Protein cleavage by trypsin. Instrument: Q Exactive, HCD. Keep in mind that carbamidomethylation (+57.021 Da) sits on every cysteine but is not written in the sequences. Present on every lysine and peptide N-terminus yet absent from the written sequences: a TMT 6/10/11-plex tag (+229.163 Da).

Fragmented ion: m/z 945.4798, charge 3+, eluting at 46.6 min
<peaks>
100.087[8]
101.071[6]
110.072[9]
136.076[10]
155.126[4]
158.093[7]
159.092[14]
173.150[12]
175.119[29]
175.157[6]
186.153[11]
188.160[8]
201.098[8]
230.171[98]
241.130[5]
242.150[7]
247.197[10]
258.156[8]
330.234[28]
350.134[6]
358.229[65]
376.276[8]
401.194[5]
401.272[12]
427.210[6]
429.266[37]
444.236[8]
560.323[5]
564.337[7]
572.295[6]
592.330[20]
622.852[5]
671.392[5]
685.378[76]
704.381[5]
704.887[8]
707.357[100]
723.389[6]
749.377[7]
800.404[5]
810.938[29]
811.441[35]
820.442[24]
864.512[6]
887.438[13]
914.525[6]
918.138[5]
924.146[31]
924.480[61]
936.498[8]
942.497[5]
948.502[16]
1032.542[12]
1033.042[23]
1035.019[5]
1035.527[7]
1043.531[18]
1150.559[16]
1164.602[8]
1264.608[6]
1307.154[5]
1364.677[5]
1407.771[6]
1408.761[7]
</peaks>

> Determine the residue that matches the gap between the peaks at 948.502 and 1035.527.
Gap: 87.025 | Match: serine (S) | Residue mass: 87.032

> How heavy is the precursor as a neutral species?
Applying (m/z − 1.00728) × 3 yields 2833.418 Da.

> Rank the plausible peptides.
QAYDLQSDNVYKSDLQWM(ox)R (confident, 98%)

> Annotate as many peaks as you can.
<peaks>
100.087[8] unassigned
101.071[6] imm Q
110.072[9] unassigned
136.076[10] imm Y
155.126[4] unassigned
158.093[7] y1-NH3
159.092[14] imm W
173.150[12] unassigned
175.119[29] y1
175.157[6] unassigned
186.153[11] unassigned
188.160[8] unassigned
201.098[8] unassigned
230.171[98] whole tag
241.130[5] unassigned
242.150[7] LQ internal
247.197[10] unassigned
258.156[8] y2-CH4SO
330.234[28] a1
350.134[6] AYD internal
358.229[65] b1
376.276[8] unassigned
401.194[5] unassigned
401.272[12] a2
427.210[6] unassigned
429.266[37] b2
444.236[8] y3-CH4SO
560.323[5] KSD internal
564.337[7] a3
572.295[6] y4-CH4SO
592.330[20] b3
622.852[5] unassigned
671.392[5] unassigned
685.378[76] y5-CH4SO
704.381[5] unassigned
704.887[8] unassigned
707.357[100] b4
723.389[6] YKSD internal
749.377[7] y5
800.404[5] y6-CH4SO
810.938[29] unassigned
811.441[35] unassigned
820.442[24] b5
864.512[6] unassigned
887.438[13] y7-CH4SO
914.525[6] unassigned
918.138[5] unassigned
924.146[31] precursor-CH4SO(3+)
924.480[61] precursor-CH4SO(3+) isotope
936.498[8] unassigned
942.497[5] b12(2+)
948.502[16] b6
1032.542[12] unassigned
1033.042[23] unassigned
1035.019[5] b14-NH3(2+)
1035.527[7] b7
1043.531[18] b14(2+)
1150.559[16] b8
1164.602[8] unassigned
1264.608[6] b9
1307.154[5] unassigned
1364.677[5] unassigned
1407.771[6] unassigned
1408.761[7] unassigned
</peaks>

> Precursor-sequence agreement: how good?
Error in ppm: +2.3 (calculated m/z 945.4776).